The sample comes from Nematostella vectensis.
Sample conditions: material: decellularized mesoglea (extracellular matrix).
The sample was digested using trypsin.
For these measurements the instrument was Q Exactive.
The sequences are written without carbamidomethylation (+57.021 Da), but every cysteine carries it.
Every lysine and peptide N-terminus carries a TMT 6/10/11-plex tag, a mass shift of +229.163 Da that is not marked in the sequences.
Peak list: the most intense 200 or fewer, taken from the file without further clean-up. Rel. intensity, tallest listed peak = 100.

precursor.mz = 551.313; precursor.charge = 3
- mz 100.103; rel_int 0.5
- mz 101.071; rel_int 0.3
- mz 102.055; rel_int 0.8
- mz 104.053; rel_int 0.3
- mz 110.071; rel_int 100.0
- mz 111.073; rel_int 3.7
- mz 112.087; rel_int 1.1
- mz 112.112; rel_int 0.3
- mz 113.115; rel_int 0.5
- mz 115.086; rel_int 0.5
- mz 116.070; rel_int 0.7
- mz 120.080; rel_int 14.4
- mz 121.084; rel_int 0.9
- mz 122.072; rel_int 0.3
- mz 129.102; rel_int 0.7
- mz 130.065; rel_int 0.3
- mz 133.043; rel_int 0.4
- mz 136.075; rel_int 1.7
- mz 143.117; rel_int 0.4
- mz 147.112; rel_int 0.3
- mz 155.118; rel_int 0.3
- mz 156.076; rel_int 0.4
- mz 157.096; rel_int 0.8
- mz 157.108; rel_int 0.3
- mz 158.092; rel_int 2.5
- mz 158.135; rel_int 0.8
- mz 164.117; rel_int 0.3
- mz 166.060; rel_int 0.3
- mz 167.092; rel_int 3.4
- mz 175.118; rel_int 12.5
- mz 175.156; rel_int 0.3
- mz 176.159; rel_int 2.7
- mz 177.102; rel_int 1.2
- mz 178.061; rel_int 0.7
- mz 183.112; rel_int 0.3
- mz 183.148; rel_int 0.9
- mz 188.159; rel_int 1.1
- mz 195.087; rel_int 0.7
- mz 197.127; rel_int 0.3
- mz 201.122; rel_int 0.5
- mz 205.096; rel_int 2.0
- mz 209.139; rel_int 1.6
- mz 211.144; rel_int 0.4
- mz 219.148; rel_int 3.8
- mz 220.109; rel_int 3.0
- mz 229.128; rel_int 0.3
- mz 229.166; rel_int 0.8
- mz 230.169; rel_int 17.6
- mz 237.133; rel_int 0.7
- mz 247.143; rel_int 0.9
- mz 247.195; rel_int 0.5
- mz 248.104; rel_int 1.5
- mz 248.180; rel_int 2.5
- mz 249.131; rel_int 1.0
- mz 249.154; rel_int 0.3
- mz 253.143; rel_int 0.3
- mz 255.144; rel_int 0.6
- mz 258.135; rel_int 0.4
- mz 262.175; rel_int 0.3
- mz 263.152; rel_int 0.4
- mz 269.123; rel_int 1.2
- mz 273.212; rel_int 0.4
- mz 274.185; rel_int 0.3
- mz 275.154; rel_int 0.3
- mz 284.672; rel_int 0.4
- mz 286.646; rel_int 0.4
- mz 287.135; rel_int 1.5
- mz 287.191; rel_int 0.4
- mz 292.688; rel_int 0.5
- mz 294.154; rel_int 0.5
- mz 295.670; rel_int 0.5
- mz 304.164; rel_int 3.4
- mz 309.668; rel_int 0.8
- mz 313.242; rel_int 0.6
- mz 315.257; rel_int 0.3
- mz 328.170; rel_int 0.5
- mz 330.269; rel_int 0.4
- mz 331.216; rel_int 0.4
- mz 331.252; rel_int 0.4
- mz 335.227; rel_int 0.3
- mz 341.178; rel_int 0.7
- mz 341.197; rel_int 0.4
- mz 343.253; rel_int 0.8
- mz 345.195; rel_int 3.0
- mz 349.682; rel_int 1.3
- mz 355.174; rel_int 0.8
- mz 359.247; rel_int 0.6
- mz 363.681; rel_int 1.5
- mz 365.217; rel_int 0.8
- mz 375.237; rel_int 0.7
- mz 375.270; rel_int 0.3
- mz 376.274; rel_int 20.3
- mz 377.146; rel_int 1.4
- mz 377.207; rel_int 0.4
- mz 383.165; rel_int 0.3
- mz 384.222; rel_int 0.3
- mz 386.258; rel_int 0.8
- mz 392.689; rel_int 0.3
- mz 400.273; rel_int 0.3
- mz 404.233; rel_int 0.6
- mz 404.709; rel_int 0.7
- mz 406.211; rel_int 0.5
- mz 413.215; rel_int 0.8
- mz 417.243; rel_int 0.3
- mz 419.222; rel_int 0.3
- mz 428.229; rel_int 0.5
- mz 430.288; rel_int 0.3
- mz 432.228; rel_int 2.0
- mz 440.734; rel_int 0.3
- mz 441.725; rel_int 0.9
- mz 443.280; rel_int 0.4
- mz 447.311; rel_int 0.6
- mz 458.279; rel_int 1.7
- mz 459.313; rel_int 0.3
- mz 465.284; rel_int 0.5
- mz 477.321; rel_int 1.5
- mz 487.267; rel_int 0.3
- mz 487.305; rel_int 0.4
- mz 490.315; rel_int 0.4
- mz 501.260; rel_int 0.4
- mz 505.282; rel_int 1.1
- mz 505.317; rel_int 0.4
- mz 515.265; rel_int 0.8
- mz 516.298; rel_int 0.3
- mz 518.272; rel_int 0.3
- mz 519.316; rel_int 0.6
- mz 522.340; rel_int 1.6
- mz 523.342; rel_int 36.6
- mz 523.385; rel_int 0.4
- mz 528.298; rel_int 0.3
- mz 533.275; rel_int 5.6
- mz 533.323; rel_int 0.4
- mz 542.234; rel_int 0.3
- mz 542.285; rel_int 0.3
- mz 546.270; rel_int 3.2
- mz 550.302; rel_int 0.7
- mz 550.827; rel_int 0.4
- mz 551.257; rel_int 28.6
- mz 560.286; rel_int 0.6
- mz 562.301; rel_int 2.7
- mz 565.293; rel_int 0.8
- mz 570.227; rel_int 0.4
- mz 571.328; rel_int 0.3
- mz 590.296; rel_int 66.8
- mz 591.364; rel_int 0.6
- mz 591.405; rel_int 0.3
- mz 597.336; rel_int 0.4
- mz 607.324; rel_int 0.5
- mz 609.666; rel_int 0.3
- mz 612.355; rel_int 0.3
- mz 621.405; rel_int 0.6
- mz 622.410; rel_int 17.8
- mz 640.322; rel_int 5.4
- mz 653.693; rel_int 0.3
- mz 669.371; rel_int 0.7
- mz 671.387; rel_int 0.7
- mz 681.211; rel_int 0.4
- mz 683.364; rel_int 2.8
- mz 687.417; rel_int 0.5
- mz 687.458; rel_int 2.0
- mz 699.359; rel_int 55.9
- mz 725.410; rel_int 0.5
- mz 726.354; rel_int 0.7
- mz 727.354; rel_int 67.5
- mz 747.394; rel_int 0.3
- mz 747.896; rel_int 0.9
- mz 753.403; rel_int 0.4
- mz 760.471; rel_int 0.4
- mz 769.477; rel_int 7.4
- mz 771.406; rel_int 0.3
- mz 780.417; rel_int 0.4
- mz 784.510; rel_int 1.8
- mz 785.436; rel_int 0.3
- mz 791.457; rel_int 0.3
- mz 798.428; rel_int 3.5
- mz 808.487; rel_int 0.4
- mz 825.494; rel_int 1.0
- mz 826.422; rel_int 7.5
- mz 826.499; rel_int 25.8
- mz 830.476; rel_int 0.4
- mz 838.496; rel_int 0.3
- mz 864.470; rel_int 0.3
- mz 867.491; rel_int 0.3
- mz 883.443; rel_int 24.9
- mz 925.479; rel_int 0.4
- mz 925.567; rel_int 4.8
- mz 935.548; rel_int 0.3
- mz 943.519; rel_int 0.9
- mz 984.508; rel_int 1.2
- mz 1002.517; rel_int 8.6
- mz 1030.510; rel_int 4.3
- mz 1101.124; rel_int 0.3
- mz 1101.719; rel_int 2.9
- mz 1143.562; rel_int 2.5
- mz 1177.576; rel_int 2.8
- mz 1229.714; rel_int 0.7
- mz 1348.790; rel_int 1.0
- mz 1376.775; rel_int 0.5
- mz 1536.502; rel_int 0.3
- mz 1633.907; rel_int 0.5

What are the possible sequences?
DSTGHVGFVFK
Estimated confidence: high

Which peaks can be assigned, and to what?
110.071 is imm H, 111.073 is imm H+i, 120.080 is imm F, 121.084 is imm F+i, 129.102 is int VG-28, 157.096 is int VG, 167.092 is int GH-28, 177.102 is int GF-28, 195.087 is int GH, 205.096 is int GF, 209.139 is int HV-28, 219.148 is int FV-28, 230.169 is intact tag, 237.133 is int HV, 247.143 is int FV, 262.175 is y2^2, 294.154 is int GHV, 304.164 is int VGF, 345.195 is b1, 355.174 is b5-18^2, 359.247 is y1-17, 376.274 is y1, 383.165 is int STGH, 404.233 is a2, 404.709 is b6-18^2, 432.228 is b2, 505.282 is a3, 515.265 is b3-18, 523.342 is y2, 533.275 is b3, 562.301 is a4, 565.293 is b9^2, 590.296 is b4, 622.410 is y3, 699.359 is a5, 727.354 is b5, 769.477 is y4, 798.428 is a6, 826.422 is b6, 826.499 is y5, 883.443 is b7, 925.567 is y6, 1002.517 is a8, 1030.510 is b8

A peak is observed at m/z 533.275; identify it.
The peak at m/z 533.275 is assigned to b3, which represents the first 3 residues (DST), charge 1+.